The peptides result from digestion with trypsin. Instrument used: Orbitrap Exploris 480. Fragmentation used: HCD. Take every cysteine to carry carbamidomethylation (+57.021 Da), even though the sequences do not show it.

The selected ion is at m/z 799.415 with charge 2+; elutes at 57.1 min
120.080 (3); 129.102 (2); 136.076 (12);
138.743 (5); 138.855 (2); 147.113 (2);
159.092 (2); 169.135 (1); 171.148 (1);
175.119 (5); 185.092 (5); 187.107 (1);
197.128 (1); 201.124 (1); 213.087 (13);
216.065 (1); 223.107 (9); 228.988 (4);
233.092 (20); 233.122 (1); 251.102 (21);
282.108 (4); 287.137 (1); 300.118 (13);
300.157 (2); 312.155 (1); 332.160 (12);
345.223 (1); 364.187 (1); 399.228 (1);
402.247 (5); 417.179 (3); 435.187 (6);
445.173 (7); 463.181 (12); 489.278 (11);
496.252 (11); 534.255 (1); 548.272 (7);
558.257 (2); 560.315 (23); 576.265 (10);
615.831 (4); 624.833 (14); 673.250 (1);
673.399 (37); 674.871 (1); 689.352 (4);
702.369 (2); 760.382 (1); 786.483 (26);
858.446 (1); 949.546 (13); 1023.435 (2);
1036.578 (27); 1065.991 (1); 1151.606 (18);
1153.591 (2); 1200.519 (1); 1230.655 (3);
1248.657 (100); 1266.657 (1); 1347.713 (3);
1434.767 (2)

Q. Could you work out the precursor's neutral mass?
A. Evaluating 2 × (m/z − 1.00728) gives 1596.815 Da.

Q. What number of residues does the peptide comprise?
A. Number of residues: 15.

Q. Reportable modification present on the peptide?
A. No modifications to list.

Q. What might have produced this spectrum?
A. YSVPDSYIIASGGIR (99%)

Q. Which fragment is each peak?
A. 136.076 (immonium Y), 169.135 (internal VP-CO), 175.119 (y1), 185.092 (internal PD-CO), 187.107 (internal SV), 197.128 (internal VP), 213.087 (internal PD), 223.107 (a2), 233.092 (b2-H2O), 251.102 (b2), 282.108 (internal PDS-H2O), 300.118 (internal PDS), 312.155 (internal VPD), 332.160 (b3-H2O), 345.223 (y3), 364.187 (internal SYI), 402.247 (y4), 463.181 (internal PDSY), 489.278 (y5), 560.315 (y6), 576.265 (internal PDSYI), 615.831 (y12-H2O²⁺), 624.833 (y12²⁺), 673.399 (y7), 689.352 (internal PDSYII), 786.483 (y8), 949.546 (y9), 1036.578 (y10), 1151.606 (y11), 1230.655 (y12-H2O), 1248.657 (y12), 1434.767 (y14)

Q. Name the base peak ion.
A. The ion y12 accounts for m/z 1248.657: the last 12 residues (PDSYIIASGGIR), charge 1+.

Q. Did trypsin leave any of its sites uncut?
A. Missed sites: 0.

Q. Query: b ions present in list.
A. b2.

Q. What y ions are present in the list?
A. y1, y3, y4, y5, y6, y7, y8, y9, y10, y11, y12 and y14.